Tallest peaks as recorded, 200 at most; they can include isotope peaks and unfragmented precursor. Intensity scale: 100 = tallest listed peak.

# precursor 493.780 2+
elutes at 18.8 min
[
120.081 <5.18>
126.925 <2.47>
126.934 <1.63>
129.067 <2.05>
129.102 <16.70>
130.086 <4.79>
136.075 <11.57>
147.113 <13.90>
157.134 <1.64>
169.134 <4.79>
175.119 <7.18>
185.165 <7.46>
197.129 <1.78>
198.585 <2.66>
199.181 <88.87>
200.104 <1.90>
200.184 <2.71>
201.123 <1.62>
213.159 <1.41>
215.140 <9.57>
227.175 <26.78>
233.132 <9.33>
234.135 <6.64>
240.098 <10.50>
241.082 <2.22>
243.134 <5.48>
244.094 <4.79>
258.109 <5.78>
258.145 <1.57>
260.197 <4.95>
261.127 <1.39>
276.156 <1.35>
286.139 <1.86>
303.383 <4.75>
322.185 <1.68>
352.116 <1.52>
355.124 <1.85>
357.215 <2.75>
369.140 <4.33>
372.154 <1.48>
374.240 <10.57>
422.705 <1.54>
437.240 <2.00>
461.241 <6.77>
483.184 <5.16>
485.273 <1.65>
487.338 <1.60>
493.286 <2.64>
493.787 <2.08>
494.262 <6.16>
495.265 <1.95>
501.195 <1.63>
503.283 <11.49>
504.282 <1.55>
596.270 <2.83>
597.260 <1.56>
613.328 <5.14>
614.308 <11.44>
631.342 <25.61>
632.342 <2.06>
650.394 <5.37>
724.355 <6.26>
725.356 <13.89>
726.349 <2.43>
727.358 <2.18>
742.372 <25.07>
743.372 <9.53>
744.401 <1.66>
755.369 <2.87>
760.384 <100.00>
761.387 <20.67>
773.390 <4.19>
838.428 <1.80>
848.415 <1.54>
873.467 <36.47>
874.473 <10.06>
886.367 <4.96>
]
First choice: LLEQENLK [99%]
Monoisotopic mass: 985.5444 Da; Residues the ladder does not order: none
Annotated peaks:
| m/z | ion |
|---|---|
| 129.102 | y1-H2O |
| 130.086 | y1-NH3 |
| 147.113 | y1 |
| 199.181 | a2 |
| 200.184 | a2 13C |
| 215.140 | internal LE-CO |
| 227.175 | b2 |
| 240.098 | internal EQ-H2O |
| 243.134 | internal LE |
| 244.094 | internal EN |
| 258.109 | internal EQ |
| 260.197 | y2 |
| 357.215 | y3-NH3 |
| 372.154 | internal QEN |
| 374.240 | y3 |
| 437.240 | y7++ |
| 485.273 | y4-H2O |
| 501.195 | internal EQEN |
| 503.283 | y4 |
| 504.282 | y4 13C |
| 631.342 | y5 |
| 632.342 | y5 13C |
| 742.372 | y6-H2O |
| 743.372 | y6-H2O 13C |
| 760.384 | y6 |
| 761.387 | y6 13C |
| 873.467 | y7 |
| 874.473 | y7 13C |

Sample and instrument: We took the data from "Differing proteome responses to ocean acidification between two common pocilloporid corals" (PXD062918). The sample was taken from Stylophora pistillata. Conditions of this sample: material: whole body tissue; treatment: seawater pCO2 ~940 ppm; time: 62 days; medium: seawater at 28 C; method: Q Exactive HF, label-free. Digestion of the proteins employed trypsin. Fragmentation was done with HCD.